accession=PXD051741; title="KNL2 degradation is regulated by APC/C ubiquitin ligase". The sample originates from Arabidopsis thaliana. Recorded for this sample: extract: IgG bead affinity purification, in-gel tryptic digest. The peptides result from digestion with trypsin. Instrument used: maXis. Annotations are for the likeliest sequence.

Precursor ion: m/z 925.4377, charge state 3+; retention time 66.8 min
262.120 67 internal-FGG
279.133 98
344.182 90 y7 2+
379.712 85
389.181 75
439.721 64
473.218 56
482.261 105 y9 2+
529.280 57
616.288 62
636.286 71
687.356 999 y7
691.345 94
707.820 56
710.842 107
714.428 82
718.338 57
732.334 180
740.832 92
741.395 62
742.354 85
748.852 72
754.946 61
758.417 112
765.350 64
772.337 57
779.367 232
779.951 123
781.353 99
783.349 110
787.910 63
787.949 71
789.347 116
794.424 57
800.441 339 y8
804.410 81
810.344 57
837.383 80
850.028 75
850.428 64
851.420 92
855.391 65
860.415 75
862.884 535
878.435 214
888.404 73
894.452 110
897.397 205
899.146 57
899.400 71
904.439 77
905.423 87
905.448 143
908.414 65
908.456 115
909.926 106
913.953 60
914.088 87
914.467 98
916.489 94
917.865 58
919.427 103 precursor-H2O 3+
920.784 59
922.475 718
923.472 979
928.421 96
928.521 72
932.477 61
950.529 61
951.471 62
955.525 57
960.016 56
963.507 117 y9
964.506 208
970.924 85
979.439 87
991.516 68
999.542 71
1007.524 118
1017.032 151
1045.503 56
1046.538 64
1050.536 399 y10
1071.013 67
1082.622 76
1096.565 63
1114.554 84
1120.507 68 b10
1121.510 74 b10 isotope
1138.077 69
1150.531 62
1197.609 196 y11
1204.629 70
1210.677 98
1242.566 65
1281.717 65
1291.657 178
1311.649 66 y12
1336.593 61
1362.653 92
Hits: {"WPLDGPNPNETNQNFSYLPFGGGPR": "fairly confident, 90%"}
Modifications: none; Molecular formula: C126H176N34O38; Share of listed intensity explained: 21%; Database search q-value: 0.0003; Measured neutral mass: 2773.291 Da